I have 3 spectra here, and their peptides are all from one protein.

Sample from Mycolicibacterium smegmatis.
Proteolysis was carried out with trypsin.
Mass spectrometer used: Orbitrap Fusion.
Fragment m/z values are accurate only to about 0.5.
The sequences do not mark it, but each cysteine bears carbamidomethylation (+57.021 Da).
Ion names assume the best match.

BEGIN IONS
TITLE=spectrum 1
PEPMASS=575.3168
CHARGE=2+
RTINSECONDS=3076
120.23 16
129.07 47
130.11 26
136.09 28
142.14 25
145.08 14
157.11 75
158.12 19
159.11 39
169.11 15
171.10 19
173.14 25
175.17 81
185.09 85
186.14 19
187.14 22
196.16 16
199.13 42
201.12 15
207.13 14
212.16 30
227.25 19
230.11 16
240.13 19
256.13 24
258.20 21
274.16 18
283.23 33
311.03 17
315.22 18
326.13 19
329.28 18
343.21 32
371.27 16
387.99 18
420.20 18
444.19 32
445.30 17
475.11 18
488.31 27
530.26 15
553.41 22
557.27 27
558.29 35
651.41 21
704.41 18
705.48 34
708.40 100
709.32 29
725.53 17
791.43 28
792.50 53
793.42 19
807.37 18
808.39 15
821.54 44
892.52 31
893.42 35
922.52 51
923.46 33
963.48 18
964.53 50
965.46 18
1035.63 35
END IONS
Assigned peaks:
y1 +R	175.17
y4 +ALE	488.31
y5 +Y	651.41
y6 +G	708.40
y7 +L	821.54
y8 +A	892.52
b2 +VG	157.11
b3 +T	258.20
b4 +A	329.28
b3-H2O	240.13
a2	129.07
a3	230.11
immonium Y	136.09
y6 13C	709.32
Best match: VGTALGYALER, probability 99%

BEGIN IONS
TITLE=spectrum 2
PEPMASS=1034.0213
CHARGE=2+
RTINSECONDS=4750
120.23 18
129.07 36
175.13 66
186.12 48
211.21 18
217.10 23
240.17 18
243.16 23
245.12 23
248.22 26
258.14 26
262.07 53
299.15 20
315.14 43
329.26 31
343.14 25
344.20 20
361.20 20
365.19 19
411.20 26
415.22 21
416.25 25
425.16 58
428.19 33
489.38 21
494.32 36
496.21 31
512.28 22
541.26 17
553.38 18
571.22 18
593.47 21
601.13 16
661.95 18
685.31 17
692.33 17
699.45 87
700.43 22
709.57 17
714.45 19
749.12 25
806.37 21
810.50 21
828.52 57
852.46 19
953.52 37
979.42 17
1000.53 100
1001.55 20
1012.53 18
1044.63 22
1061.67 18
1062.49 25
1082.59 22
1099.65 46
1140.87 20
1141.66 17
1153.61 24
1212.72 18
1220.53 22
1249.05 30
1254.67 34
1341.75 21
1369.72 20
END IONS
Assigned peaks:
y1 +R	175.13
y7	699.45
y8 +E	828.52
y10 +GD	1000.53
y11 +V	1099.65
y12 +L	1212.72
y13 +E	1341.75
b2 +GQ	186.12
b3 +E	315.14
b4 +L	428.19
b5 +L	541.26
y8-H2O	810.50
y11-NH3	1082.59
b4-NH3	411.20
y7 13C	700.43
y10 13C	1001.55
Best match: GQELLGQELVGDEPGGLAER, probability 99%

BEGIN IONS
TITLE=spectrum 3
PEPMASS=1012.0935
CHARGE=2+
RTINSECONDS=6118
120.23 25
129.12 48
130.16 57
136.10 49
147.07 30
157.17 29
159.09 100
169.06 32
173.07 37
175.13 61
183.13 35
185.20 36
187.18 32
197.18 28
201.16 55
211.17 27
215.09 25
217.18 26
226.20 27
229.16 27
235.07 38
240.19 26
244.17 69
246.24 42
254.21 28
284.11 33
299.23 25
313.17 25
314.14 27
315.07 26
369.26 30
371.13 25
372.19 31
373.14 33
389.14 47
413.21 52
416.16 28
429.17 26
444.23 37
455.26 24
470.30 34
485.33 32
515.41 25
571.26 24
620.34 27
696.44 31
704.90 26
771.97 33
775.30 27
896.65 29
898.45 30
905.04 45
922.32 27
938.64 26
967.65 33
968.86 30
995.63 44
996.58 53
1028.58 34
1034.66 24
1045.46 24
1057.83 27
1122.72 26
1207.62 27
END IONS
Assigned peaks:
y1 +K	147.07
y2 +V	246.24
y4 +GL	416.16
y10	1028.58
y17(2+)	898.45
b4	470.30
b6 +LL	696.44
b8 +LS	896.65
b9 +V	995.63
b11 +PD	1207.62
y2-NH3	229.16
b2-NH3	211.17
a1	129.12
Best match: RAELLLLSVPDAELSGLVK, probability 99%

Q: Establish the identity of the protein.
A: Conserved alanine and leucine rich protein (MSMEI_5939, I7GA12).

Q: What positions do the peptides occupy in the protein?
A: VGTALGYALER (30-40), RAELLLLSVPDAELSGLVK (77-95), GQELLGQELVGDEPGGLAER (218-237).

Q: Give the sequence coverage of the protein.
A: 16% of the protein: 50 of 315 residues.